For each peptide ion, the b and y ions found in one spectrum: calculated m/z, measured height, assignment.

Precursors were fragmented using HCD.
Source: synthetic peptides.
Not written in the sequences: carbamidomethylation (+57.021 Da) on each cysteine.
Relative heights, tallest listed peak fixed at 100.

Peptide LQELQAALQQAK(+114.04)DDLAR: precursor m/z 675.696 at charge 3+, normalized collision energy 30
• (175.12,21) [y1]
• (242.15,100) [b2]
• (246.16,14) [y2]
• (359.24,15) [y3]
• (371.19,55) [b3]
• (416.22,6) [y6 2+]
• (451.74,9) [y7 2+]
• (474.27,15) [y4]
• (484.28,11) [b4]
• (515.77,3) [y8 2+]
• (579.80,8) [y9 2+]
• (589.29,36) [y5]
• (612.34,6) [b5]
• (636.34,14) [y10 2+]
• (671.86,15) [y11 2+]
• (683.37,7) [b6]
• (707.38,23) [y12 2+]
• (754.41,17) [b7]
• (771.41,27) [y13 2+]
• (827.95,14) [y14 2+]
• (831.43,31) [y6]
• (867.49,3) [b8]
• (892.47,15) [y15 2+]
• (902.47,50) [y7]
• (1030.53,35) [y8]
• (1158.59,21) [y9]
• (1271.67,17) [y10]
• (1342.71,10) [y11]
• (1413.74,8) [y12]

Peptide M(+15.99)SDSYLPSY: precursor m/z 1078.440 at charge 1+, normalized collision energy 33
• (182.08,4) [y1]
• (235.07,58) [b2]
• (269.11,20) [y2]
• (350.10,84) [b3]
• (366.17,100) [y3]
• (437.13,62) [b4]
• (479.25,34) [y4]
• (600.20,43) [b5]
• (713.28,20) [b6]

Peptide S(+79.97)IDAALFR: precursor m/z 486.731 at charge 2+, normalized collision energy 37
• (175.12,30) [y1]
• (281.09,1) [b2]
• (322.19,16) [y2]
• (396.12,2) [b3]
• (435.27,25) [y3]
• (506.31,45) [y4]
• (577.35,70) [y5]
• (692.37,100) [y6]
• (805.46,3) [y7]

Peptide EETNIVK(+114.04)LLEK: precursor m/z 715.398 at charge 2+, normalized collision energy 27
• (147.11,13) [y1]
• (259.09,18) [b2]
• (276.16,20) [y2]
• (360.14,6) [b3]
• (389.24,18) [y3]
• (474.18,12) [b4]
• (478.81,2) [y7 2+]
• (502.32,29) [y4]
• (535.83,4) [y8 2+]
• (586.36,26) [y9 2+]
• (587.27,19) [b5]
• (650.88,3) [y10 2+]
• (686.34,6) [b6]
• (744.46,56) [y5]
• (843.53,100) [y6]
• (928.47,3) [b7]
• (956.61,24) [y7]
• (1041.56,2) [b8]
• (1070.66,19) [y8]
• (1154.64,5) [b9]
• (1171.70,20) [y9]
• (1283.68,3) [b10]